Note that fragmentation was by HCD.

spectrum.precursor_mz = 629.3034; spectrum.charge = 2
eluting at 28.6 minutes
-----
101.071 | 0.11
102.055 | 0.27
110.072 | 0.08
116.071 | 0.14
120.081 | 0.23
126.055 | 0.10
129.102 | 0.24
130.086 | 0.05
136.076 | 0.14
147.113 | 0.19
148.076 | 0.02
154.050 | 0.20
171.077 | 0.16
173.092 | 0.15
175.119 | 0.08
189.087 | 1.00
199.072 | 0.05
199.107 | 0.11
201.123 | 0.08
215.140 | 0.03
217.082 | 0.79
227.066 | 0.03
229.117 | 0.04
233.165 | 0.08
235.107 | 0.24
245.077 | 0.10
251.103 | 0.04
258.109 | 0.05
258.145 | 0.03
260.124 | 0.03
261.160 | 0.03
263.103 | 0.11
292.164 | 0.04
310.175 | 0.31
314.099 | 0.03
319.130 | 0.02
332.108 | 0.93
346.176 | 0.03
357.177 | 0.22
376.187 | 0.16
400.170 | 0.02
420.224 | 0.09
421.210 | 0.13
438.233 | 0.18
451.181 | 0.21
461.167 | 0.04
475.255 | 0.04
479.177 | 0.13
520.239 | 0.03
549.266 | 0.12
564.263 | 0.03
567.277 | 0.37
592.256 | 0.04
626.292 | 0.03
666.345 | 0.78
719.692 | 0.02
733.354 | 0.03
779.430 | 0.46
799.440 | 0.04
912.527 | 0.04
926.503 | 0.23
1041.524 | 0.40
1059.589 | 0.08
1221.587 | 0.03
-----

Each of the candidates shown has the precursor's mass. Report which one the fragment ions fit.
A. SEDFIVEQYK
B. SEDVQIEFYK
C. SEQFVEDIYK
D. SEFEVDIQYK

Option: A; peptide: SEDFIVEQYK.

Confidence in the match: 0.99
Annotation: 101.071 (imm Q), 102.055 (imm E), 120.081 (imm F), 129.102 (y1-H2O), 130.086 (y1-NH3), 136.076 (imm Y), 147.113 (y1), 189.087 (a2), 199.072 (b2-H2O), 201.123 (int(VE-CO)), 217.082 (b2), 227.066 (int(ED-H2O)), 229.117 (int(VE)), 233.165 (int(FI-CO)), 235.107 (int(DF-CO)), 245.077 (int(ED)), 258.109 (int(EQ)), 261.160 (int(FI)), 263.103 (int(DF)), 292.164 (y2-H2O), 310.175 (y2), 314.099 (b3-H2O), 332.108 (b3), 357.177 (int(VEQ)), 376.187 (int(DFI)), 420.224 (y3-H2O), 421.210 (y3-NH3), 438.233 (y3), 451.181 (a4), 461.167 (b4-H2O), 475.255 (int(DFIV)), 479.177 (b4), 520.239 (int(VEQY)), 549.266 (y4-H2O), 564.263 (a5), 567.277 (y4), 592.256 (b5), 666.345 (y5), 779.430 (y6), 926.503 (y7), 1041.524 (y8)